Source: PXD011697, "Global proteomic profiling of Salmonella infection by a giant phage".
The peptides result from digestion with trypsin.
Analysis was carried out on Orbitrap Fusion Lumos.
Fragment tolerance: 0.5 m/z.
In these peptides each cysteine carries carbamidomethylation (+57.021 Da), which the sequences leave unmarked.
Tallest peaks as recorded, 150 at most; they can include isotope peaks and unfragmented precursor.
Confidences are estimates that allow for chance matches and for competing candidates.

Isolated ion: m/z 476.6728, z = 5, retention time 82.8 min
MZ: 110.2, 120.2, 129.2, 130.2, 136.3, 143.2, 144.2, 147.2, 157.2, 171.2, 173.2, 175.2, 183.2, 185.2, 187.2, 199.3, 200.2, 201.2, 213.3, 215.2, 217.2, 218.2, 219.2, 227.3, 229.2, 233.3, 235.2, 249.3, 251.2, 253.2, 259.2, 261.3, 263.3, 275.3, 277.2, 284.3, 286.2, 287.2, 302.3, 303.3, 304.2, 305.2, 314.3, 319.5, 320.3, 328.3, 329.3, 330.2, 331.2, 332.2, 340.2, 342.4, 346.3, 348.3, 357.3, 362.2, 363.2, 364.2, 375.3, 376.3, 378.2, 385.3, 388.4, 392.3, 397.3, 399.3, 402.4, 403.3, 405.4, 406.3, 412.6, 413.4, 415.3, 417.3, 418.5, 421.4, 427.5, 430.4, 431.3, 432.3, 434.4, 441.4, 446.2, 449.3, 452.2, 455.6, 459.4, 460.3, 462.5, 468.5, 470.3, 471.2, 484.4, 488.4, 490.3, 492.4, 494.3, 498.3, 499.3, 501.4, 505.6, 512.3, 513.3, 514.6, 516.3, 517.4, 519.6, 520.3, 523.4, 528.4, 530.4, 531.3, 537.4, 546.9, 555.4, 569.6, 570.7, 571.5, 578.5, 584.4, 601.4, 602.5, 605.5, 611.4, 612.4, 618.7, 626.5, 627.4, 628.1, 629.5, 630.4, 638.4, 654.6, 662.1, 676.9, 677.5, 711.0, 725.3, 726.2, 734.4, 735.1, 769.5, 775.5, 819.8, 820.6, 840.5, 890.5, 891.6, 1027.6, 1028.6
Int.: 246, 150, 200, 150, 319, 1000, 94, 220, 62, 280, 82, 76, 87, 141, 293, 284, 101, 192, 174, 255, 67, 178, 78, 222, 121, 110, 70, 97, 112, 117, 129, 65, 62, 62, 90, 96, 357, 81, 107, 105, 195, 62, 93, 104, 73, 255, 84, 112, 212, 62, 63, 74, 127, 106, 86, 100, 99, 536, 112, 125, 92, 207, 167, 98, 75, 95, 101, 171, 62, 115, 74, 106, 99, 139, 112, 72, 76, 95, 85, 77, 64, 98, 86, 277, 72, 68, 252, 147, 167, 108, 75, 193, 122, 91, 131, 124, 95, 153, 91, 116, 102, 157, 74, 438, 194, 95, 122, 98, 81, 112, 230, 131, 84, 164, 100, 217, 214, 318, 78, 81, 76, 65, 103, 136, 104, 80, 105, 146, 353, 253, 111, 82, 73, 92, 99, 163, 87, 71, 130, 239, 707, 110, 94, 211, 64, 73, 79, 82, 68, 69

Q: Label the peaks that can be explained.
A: immonium H = 110.2, y1-H2O = 129.2, y1 = 147.2, y2-NH3 = 201.2, y2 = 218.2, b2 = 227.3, y3-NH3 = 314.3, b3 = 328.3, y3 = 331.2, b4-H2O = 397.3, b4 = 415.3, y4 = 430.4, y5 = 501.4, y9^2 or b10^2 = 514.6, b5 = 530.4, a6 = 601.4, y11^2 or b17^3 = 627.4, b6 = 629.5, b6 M+1 = 630.4, y6 = 638.4, y7 = 775.5, y8 = 890.5

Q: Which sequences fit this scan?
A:
1. ILTSDVIGIDVLLHDHHAVLAK, 0.99

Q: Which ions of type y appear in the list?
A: y1, y2, y3, y4, y5, y6, y7 and y8.

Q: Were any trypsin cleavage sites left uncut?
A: None.

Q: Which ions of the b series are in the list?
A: b2, b3, b4, b5 and b6.

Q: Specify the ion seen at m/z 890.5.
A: The ion at m/z 890.5 is y8, corresponding to the last 8 residues (DHHAVLAK), charge 1+.